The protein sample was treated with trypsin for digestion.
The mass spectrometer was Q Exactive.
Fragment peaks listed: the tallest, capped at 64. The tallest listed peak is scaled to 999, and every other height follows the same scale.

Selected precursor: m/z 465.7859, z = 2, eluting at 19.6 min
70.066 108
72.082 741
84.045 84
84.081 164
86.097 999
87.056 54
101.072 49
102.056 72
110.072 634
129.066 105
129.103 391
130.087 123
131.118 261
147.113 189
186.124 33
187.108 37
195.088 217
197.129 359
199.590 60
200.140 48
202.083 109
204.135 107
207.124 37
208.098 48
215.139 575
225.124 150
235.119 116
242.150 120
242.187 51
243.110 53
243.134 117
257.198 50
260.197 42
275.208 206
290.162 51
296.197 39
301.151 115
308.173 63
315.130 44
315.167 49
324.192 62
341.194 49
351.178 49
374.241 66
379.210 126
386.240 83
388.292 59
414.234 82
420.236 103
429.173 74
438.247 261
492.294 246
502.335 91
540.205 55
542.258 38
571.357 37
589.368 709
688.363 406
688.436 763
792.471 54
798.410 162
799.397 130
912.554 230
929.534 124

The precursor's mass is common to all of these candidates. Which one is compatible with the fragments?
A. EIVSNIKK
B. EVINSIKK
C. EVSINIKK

A
Matched b and y ions by option: 7 for A, 4 for B and 4 for C.

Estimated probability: 99%
What each peak is:
| m/z | ion |
|---|---|
| 72.082 | V immonium |
| 84.045 | E-18 immonium |
| 84.081 | K-17 immonium |
| 86.097 | L/I immonium |
| 87.056 | N immonium |
| 102.056 | a1 |
| 129.103 | y1-18 |
| 130.087 | y1-17 |
| 147.113 | y1 |
| 187.108 | int VS |
| 202.083 | int SN |
| 215.139 | a2 |
| 225.124 | b2-18 |
| 242.187 | int IK |
| 243.134 | b2 |
| 257.198 | y2-18 |
| 275.208 | y2 |
| 301.151 | int VSN |
| 315.167 | int SNI |
| 324.192 | b3-18 |
| 388.292 | y3 |
| 414.234 | int IVSN |
| 502.335 | y4 |
| 571.357 | y5-18 |
| 589.368 | y5 |
| 688.436 | y6 |
Another precursor seems to contribute: HGIAIPHGK, charge 2, m/z 465.27; its peaks: b2 195.088, y2 204.135, b3 308.173, y3 341.194, b4 379.210, y4 438.247, b5 492.294, y8 792.471